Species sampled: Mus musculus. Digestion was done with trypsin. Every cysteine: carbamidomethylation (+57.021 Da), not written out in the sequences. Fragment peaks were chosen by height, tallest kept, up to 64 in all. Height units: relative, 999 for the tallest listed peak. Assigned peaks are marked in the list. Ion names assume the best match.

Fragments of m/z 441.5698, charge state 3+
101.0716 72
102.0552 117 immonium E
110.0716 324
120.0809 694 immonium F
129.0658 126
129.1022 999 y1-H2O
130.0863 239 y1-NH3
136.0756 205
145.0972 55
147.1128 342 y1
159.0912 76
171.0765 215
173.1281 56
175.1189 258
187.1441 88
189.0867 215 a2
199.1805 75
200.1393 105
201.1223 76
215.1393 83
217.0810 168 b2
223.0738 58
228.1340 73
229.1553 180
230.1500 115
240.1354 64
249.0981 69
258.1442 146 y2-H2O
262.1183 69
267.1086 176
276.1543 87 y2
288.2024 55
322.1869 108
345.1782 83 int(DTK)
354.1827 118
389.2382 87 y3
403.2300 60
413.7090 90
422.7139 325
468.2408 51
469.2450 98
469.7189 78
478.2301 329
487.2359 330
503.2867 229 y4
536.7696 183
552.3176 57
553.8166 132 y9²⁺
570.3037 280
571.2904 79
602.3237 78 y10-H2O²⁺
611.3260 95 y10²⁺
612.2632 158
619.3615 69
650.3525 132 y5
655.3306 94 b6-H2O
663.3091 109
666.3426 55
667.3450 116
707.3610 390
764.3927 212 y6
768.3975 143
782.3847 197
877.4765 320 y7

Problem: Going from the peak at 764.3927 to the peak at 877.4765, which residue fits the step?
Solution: The difference is 113.0838, which corresponds to leucine or isoleucine (L/I), residue mass 113.0841.

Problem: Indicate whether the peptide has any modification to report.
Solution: No.

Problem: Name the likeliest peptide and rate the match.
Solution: TDTKLNFNLEK (near certain, 99%)